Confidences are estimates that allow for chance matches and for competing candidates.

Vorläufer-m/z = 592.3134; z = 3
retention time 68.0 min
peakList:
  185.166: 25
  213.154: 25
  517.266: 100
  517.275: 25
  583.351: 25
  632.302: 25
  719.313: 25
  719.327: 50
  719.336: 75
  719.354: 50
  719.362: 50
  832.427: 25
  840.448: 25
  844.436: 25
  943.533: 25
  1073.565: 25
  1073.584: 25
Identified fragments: 517.28 -> y5, 632.30 -> y6 +D, 719.34 -> y7 +S, 832.43 -> y8 +I, 1073.57 -> y11 +AAV, 185.17 -> a2
Candidate: VITTEGTAAVISDAEAAR
Certainty: strong
Calculated monoisotopic mass: 1773.9109 Da | Backbone bonds with an ion: 5 of 17 | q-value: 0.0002 | Source protein: Thioredoxin domain-containing protein (CHLRE_02g094100v5, A8I9L1) | Protein positions: 307-324 | Species: Chlamydomonas reinhardtii | Measured neutral mass: 1773.918 Da

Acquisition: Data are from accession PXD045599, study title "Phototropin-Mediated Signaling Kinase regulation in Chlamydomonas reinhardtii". The sample was taken from Chlamydomonas reinhardtii. The protein sample was treated with trypsin for digestion. The instrument was TripleTOF 5600.